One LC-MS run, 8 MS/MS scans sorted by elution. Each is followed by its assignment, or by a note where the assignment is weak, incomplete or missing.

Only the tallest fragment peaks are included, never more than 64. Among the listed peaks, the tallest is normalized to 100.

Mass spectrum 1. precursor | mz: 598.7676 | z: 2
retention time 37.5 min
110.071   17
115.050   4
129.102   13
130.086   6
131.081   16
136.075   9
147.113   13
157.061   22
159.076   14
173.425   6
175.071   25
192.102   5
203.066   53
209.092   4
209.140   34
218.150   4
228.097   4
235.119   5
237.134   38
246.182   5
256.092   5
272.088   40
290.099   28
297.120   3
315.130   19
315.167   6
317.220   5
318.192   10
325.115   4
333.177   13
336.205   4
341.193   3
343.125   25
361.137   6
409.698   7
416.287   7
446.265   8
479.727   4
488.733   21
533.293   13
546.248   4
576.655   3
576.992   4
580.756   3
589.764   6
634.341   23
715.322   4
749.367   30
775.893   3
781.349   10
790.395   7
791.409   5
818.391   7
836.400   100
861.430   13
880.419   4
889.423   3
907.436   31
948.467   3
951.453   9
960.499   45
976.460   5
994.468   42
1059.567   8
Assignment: SDSASDTSIS[+27.9949]AK (good)
Precursor mass error: +0.2 ppm | Explained intensity: 62% | Bond coverage: 10 of 11 | Species: [Clostridium] asparagiforme
Interpreted peaks: 129.102 y1-H2O | 130.086 y1-NH3 | 131.081 int. SA-CO | 147.113 y1 | 159.076 int. SA | 175.071 a2 | 203.066 b2 | 218.150 y2 | 272.088 b3-H2O | 290.099 b3 | 315.167 y3-H2O | 333.177 y3 | 343.125 b4-H2O | 361.137 b4 | 409.698 y8-H2O(2+) | 446.265 y4 | 488.733 y10-H2O(2+) | 533.293 y5 | 546.248 y11-H2O(2+) | 589.764 precursor-H2O(2+) | 634.341 y6 | 749.367 y7 | 818.391 y8-H2O | 836.400 y8 | 889.423 y9-H2O | 907.436 y9 | 976.460 y10-H2O | 994.468 y10

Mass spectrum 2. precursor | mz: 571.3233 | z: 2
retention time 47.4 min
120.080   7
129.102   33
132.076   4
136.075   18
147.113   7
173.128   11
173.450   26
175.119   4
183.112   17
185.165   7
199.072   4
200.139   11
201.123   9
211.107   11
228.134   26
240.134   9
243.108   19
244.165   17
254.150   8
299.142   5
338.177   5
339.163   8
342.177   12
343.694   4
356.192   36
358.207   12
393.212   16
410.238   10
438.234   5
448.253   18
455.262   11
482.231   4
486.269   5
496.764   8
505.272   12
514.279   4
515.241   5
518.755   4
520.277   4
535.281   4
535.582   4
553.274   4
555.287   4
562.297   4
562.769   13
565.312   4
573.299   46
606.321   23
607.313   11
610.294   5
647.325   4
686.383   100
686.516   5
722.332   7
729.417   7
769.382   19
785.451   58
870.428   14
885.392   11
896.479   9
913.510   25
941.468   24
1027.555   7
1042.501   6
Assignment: INQVLSQNPK via the M+1 peak (firm)
Explained intensity: 63% | Bond coverage: 9 of 9 | Species: Enterocloster hominis
Interpreted peaks: 129.102 y1-H2O | 147.113 y1 | 173.128 int. LS-CO | 183.112 int. LS-H2O | 200.139 a2 | 201.123 int. LS | 211.107 b2-NH3 | 228.134 b2 | 243.108 int. NQ | 244.165 y2 | 339.163 b3-NH3 | 342.177 int. NQV | 343.694 y6(2+) | 356.192 b3 | 358.207 y3 | 438.234 b4-NH3 | 448.253 y8-H2O(2+) | 455.262 b4 | 486.269 y4 | 505.272 y9-H2O(2+) | 514.279 y9(2+) | 555.287 y5-H2O | 573.299 y5 | 686.383 y6 | 785.451 y7 | 896.479 y8-NH3 | 913.510 y8 | 1027.555 y9

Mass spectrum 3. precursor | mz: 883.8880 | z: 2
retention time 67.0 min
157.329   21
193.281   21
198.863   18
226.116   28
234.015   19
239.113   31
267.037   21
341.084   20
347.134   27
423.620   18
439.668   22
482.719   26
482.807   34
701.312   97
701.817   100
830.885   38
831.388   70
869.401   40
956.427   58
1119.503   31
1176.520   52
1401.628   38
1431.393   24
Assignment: YSNPQGYSYSDETVR via the M+1 peak (good)
Explained intensity: 52% | Bond coverage: 5 of 14
Interpreted peaks: 347.134 b3-H2O | 701.312 y12(2+) | 701.817 y12(2+) iso1 | 869.401 y7 | 956.427 y8 | 1119.503 y9 | 1176.520 y10 | 1401.628 y12

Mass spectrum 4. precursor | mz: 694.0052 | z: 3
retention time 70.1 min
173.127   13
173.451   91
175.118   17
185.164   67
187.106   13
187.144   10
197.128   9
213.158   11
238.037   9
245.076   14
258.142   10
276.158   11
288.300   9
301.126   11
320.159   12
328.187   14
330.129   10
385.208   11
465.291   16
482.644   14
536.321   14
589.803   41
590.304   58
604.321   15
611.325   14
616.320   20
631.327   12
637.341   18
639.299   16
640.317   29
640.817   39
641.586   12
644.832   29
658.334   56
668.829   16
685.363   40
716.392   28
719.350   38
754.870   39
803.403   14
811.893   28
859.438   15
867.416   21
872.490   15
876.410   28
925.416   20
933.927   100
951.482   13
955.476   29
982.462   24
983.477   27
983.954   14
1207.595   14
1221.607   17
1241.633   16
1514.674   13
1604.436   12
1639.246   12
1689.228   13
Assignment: LVDENATDNQDAEKYVVR via the M+1 peak (firm)
Explained intensity: 35% | Bond coverage: 10 of 17 | Species: Enterocloster hominis
Interpreted peaks: 175.118 y1 | 185.164 a2 | 213.158 b2 | 328.187 b3 | 536.321 y4 | 611.325 y10(2+) | 668.829 y11(2+) | 719.350 y12(2+) | 754.870 y13(2+) | 811.893 y14(2+) | 867.416 y15-H2O(2+) | 876.410 y15(2+) | 925.416 y16-NH3(2+) | 933.927 y16(2+) | 983.477 y17(2+) | 1221.607 y10

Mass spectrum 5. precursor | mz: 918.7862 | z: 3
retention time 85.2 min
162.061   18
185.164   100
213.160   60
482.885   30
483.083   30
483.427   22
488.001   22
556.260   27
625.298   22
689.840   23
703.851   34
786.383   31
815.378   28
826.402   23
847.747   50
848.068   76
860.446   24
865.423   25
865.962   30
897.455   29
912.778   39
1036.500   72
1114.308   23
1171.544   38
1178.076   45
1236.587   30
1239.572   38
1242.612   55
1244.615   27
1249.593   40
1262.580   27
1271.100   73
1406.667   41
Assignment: LVADGGYGHTASLYVNVNEEEKIM[+15.9949]K via the M+1 peak (tentative)
Interpreted peaks: 185.164 a2 | 213.160 b2 | 556.260 b12-H2O(2+) | 625.298 y10(2+) | 912.778 precursor-NH3(3+) | 1036.500 y8 | 1178.076 y21(2+) | 1242.612 b13 | 1249.593 y10 | 1262.580 y23-NH3(2+) | 1271.100 y23(2+)

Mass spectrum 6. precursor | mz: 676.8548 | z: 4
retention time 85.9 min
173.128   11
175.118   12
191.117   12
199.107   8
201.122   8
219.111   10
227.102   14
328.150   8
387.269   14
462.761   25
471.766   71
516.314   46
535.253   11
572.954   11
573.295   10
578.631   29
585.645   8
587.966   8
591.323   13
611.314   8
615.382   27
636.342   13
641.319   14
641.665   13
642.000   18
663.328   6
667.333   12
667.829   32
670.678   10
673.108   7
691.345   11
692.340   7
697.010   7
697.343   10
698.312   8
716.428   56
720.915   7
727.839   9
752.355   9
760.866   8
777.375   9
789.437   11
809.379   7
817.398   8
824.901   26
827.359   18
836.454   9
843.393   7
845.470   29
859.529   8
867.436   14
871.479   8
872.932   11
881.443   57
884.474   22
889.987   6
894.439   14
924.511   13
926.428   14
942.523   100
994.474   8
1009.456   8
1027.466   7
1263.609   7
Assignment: KYQDYEVTVHKEQIPETVEVIR via the M+1 peak (firm)
Explained intensity: 65% | Bond coverage: 16 of 21 | Species: Enterocloster citroniae
Interpreted peaks: 173.128 int. VT-CO | 175.118 y1 | 199.107 int. PE-CO | 201.122 int. VT | 227.102 int. PE | 328.150 int. PET | 387.269 y3 | 462.761 y8-H2O(2+) | 471.766 y8(2+) | 516.314 y4 | 535.253 b4 | 587.966 b14(3+) | 615.382 y5 | 663.328 b16(3+) | 697.010 b17(3+) | 697.343 b17(3+) iso1 | 698.312 b5 | 716.428 y6 | 720.915 y12(2+) | 752.355 b12-NH3(2+) | 760.866 b12(2+) | 789.437 y13(2+) | 824.901 b13(2+) | 827.359 b6 | 845.470 y7 | 872.932 b14-NH3(2+) | 881.443 b14(2+) | 924.511 y8-H2O | 926.428 b7 | 942.523 y8 | 1009.456 b8-H2O | 1027.466 b8 | 1263.609 b10

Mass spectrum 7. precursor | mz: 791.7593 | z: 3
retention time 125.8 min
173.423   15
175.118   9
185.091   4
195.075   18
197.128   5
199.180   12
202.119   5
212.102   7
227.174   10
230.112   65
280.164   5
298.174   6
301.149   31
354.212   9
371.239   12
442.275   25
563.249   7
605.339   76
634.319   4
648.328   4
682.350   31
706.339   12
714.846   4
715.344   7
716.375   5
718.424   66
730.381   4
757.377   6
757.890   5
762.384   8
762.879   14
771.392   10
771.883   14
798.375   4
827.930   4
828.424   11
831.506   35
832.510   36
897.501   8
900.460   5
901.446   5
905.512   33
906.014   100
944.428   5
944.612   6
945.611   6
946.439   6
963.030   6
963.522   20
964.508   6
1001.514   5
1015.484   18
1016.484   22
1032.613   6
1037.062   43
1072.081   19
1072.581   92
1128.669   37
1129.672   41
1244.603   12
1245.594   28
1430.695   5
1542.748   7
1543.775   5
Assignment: TQAFDPARLEDPSLIIYAPVR via the M+1 peak (firm)
Explained intensity: 75% | Bond coverage: 12 of 20 | Species: Enterocloster citroniae
Interpreted peaks: 175.118 y1 | 185.091 int. PS | 197.128 int. PV | 199.180 int. LI-CO | 202.119 a2 | 212.102 b2-H2O | 227.174 int. LI | 230.112 b2 | 280.164 int. PSL-H2O | 298.174 int. PSL | 301.149 b3 | 354.212 y3-NH3 | 371.239 y3 | 442.275 y4 | 563.249 b5 | 605.339 y5 | 682.350 int. PARLED | 706.339 b13-NH3(2+) | 714.846 b13(2+) | 715.344 b13(2+) iso1 | 718.424 y6 | 762.384 b14-H2O(2+) | 762.879 b14-NH3(2+) | 771.392 b14(2+) | 827.930 b15(2+) | 831.506 y7 | 832.510 y7 iso1 | 905.512 y16(2+) | 906.014 y16(2+) iso1 | 963.030 y17(2+) | 1001.514 b18(2+) | 1072.081 y19(2+) | 1072.581 y19(2+) iso1 | 1128.669 y10 | 1129.672 y10 iso1 | 1244.603 b11

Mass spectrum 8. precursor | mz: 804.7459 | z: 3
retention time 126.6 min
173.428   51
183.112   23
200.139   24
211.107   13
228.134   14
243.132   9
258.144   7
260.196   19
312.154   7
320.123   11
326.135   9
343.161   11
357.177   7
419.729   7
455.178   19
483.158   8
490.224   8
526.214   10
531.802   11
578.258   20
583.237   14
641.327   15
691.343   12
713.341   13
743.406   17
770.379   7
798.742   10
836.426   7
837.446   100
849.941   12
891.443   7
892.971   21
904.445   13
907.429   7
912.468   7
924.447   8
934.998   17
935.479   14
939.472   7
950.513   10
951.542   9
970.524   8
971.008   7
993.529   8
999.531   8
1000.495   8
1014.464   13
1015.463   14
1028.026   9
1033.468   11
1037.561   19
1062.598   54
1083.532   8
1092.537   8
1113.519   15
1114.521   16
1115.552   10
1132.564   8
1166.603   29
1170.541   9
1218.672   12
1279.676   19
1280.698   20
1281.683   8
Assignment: QVEDAGLGFDVIESIPVHEDIK via the M+2 peak (firm)
Explained intensity: 49% | Bond coverage: 12 of 21
Interpreted peaks: 200.139 a2 | 211.107 b2-NH3 | 228.134 b2 | 243.132 int. IE | 260.196 y2 | 320.123 int. GFD | 357.177 b3 | 455.178 b4-NH3 | 526.214 b5-NH3 | 578.258 int. PVHED | 583.237 b6-NH3 | 641.327 y5 | 691.343 int. PVHEDI | 713.341 b7 | 770.379 b8 | 837.446 y7 | 950.513 y8 | 1014.464 b10-H2O | 1015.463 b10-H2O iso1 | 1037.561 y9 | 1083.532 y20-NH3(2+) | 1113.519 b11-H2O | 1114.521 b11-NH3 | 1132.564 b21(2+) | 1166.603 y10 | 1279.676 y11

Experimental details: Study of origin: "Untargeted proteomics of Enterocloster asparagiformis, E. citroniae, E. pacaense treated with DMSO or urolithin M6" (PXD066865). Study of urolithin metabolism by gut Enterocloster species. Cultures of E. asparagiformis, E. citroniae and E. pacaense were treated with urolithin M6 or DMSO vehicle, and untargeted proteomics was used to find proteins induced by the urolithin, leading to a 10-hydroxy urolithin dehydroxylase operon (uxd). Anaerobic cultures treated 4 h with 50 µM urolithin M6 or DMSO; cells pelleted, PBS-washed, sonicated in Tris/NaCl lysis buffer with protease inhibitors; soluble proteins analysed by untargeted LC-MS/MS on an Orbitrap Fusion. Experimental condition: material: cell lysate; treatment: vehicle (DMSO); time: 4 h. The peptides result from digestion with trypsin. The mass spectrometer was Orbitrap Fusion.